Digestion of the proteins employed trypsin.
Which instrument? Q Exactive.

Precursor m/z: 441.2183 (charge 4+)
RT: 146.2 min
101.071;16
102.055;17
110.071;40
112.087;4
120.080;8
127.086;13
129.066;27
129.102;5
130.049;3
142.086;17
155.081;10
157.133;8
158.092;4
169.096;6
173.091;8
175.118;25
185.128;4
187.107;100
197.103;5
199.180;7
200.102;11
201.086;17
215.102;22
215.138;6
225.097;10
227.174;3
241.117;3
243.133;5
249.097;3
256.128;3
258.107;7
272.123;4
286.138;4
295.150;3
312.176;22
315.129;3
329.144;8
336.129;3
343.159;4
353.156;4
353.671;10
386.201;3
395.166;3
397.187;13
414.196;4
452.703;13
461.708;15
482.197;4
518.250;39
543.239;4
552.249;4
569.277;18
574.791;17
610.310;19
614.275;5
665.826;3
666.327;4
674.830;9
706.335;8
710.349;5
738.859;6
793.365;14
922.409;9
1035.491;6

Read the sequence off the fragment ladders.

The precursor at m/z 441.2183 with charge 4+ has a neutral mass of 1760.844 Da.

In the y series, reading runs from the C-terminus and begins at water plus a proton (19.018):
y1 175.118: +156.100 = R
y2 312.176: +137.058 = H
y4 569.277: +257.101 = possibly A + W, or C(+57.02) + P, or E + Q (order not shown)
y5 706.335: +137.058 = H
y6 793.365: +87.030 = S
y7 922.409: +129.044 = E
y8 1035.491: +113.082 = L/I
MH+ - last y ion: 726.36 = a gap, left open

b series, read from the N-terminus, starting from a proton (1.007):
b2 215.102: +214.095 = possibly D + V (order not shown)
b3 286.138: +71.036 = A
b4 343.159: +57.021 = G
b5 414.196: +71.037 = A
b6 543.239: +129.043 = E
b7 614.275: +71.036 = A

Between the cleavages of b 614.275 and y 1035.491, by the precursor mass: 113.09 = L/I

So far the sequence reads [214.095 Da]AGAEALLESH[257.101 Da]HR, with masses in place of the unread parts. Leu and Ile weigh the same, so both are written L.

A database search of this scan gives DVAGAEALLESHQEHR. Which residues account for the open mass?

214.095 Da is DV, whose residues add up to 214.095.
257.101 Da is QE, whose residues add up to 257.101.
Peptide mass: 1760.844 Da (calculated).

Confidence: 99%
Peak identities: a2 at 187.107; H immonium at 110.071; y8^2+ at 518.250; AG internal at 129.066; y1 at 175.118; y2 at 312.176; b2 at 215.102; y10^2+ at 610.310; y4 at 569.277; E immonium at 102.055; y9^2+ at 574.791; AE internal at 201.086; Q immonium at 101.071; y7^2+ at 461.708; y6 at 793.365; y6^2+ at 397.187; y7-H2O^2+ at 452.703; AGA internal at 200.102; y5^2+ at 353.671; SH internal at 225.097; y7 at 922.409; y11^2+ at 674.830; AL-CO internal at 157.133; AE-CO internal at 173.091; AGAE internal at 329.144; y5 at 706.335; LL-CO internal at 199.180; QE internal at 258.107; LE-CO internal at 215.138; y8 at 1035.491; y13^2+ at 738.859; y12^2+ at 710.349; SH-CO internal at 197.103; b7 at 614.275; LE internal at 243.133; b6 at 543.239; AEA internal at 272.123; b4 at 343.159; b3 at 286.138; AL internal at 185.128; y11-H2O^2+ isotope at 666.327; ESHQ internal at 482.197; b5 at 414.196; R-NH3 immonium at 112.087; y1-NH3 at 158.092; SHQ internal at 353.156; y4-NH3 at 552.249; y11-H2O^2+ at 665.826; y2-NH3 at 295.150; a5 at 386.201; LL internal at 227.174; HQE internal at 395.166